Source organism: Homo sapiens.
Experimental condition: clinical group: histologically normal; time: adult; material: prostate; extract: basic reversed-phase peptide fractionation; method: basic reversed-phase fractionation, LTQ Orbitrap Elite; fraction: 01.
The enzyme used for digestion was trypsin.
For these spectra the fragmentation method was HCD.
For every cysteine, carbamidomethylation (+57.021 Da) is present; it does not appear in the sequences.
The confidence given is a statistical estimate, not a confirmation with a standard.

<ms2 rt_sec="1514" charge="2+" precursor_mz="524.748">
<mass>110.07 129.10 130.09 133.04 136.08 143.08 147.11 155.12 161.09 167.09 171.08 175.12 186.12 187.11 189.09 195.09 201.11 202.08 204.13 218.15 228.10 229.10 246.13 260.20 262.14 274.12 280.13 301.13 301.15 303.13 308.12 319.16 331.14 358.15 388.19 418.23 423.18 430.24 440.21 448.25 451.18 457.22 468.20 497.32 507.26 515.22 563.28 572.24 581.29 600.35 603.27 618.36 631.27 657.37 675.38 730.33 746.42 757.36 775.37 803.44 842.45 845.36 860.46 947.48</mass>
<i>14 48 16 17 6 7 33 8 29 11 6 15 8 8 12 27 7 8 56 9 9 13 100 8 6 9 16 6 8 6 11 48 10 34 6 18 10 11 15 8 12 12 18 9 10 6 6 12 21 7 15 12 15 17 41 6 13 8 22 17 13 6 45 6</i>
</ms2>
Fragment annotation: 147.11 y1 +K | 204.13 y2 +G | 319.16 y3 +N[+0.9840] | 418.23 y4 +V | 581.29 y5 +Y | 775.37 y7 +GH | 388.19 y7(2+) | 274.12 b2 +CL | 331.14 b3 +G | 468.20 b4 +H | 631.27 b5 +Y | 730.33 b6 +V | 845.36 b7 +N[+0.9840] | 423.18 b7(2+) | 129.10 y1-H2O | 130.09 y1-NH3 | 186.12 y2-H2O | 187.11 y2-NH3 | 301.15 y3-H2O | 201.11 y4-NH3(2+) | 133.04 a1 | 246.13 a2 | 440.21 a4 | 603.27 a5 | 167.09 internal GH-CO | 195.09 internal GH | 301.13 internal HY | 358.15 internal GHY | 457.22 internal GHYV | 515.22 internal HYVN[+0.9840] | 110.07 imm H | 136.08 imm Y
Peptide: CLGHYVN[+0.9840]GK, 99%
Monoisotopic mass: 1047.4808 Da
Share of listed intensity explained: 61%
Order not shown by the fragments: C1-L2